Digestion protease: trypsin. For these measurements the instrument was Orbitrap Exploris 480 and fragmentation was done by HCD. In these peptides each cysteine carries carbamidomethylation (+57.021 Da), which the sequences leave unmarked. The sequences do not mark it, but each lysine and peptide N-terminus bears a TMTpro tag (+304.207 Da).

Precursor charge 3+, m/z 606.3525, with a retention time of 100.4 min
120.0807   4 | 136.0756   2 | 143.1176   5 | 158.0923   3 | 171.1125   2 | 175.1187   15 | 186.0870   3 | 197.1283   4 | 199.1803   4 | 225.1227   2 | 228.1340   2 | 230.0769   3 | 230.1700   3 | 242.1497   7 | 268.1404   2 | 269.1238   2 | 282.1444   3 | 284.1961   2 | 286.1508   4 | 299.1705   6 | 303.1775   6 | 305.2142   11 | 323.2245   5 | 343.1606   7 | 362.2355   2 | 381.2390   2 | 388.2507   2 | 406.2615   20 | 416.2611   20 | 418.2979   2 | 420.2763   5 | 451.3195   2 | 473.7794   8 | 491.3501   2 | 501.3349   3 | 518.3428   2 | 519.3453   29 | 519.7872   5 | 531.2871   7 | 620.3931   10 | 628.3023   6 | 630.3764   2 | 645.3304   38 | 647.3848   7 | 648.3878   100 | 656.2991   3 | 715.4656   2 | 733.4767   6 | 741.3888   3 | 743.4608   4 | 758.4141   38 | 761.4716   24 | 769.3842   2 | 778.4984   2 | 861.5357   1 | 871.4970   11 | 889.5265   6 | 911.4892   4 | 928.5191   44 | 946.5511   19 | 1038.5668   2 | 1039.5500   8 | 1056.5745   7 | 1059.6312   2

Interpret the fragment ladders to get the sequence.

The neutral mass of the precursor (m/z 606.3525, 3+) is 1816.036 Da.

y series, C-terminal residue first, counted from water plus a proton (19.018):
y1 175.1187: +156.1009 = R
y2 303.1775: +128.0588 = Q
y3 416.2611: +113.0836 = L/I
y4 531.2871: +115.0260 = D
y5 645.3304: +114.0433 = N
y6 758.4141: +113.0837 = L/I
y7 871.4970: +113.0829 = L/I
y8 928.5191: +57.0221 = G
y9 1056.5745: +128.0554 = Q
From the final y ion to the whole peptide (MH+): 760.47 = a stretch that the mass alone does not identify

b series | from N-terminus | start H+ (1.007):
b1 406.2615: +405.2542 = T with the terminal +304.21
b2 519.3453: +113.0838 = L/I
b3 648.3878: +129.0425 = E
b4 761.4716: +113.0838 = L/I
b5 889.5265: +128.0549 = Q
b6 946.5511: +57.0246 = G
b7 1059.6312: +113.0801 = L/I

With a calculated mass of 1816.038 Da, TLELQGLINDLQR is the matched peptide. The mass differences alone cannot distinguish L from I.

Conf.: 0.99
Interpreted peaks:
143.1176: int GL-CO
158.0923: y1-NH3
171.1125: int GL
175.1187: y1
186.0870: int QG
228.1340: int IN
230.0769: int ND
242.1497: int LQ
284.1961: int GLI
286.1508: y2-NH3
299.1705: int LQG
303.1775: y2
305.2142: intact tag
343.1606: int IND
406.2615: b1
416.2611: y3
491.3501: a2
501.3349: b2-H2O
519.3453: b2
519.7872: y9-H2O²⁺
531.2871: y4
620.3931: a3
628.3023: y5-NH3
630.3764: b3-H2O
645.3304: y5
648.3878: b3
733.4767: a4
741.3888: y6-NH3
743.4608: b4-H2O
758.4141: y6
761.4716: b4
861.5357: a5
871.4970: y7
889.5265: b5
911.4892: y8-NH3
928.5191: y8
946.5511: b6
1038.5668: y9-H2O
1039.5500: y9-NH3
1056.5745: y9
1059.6312: b7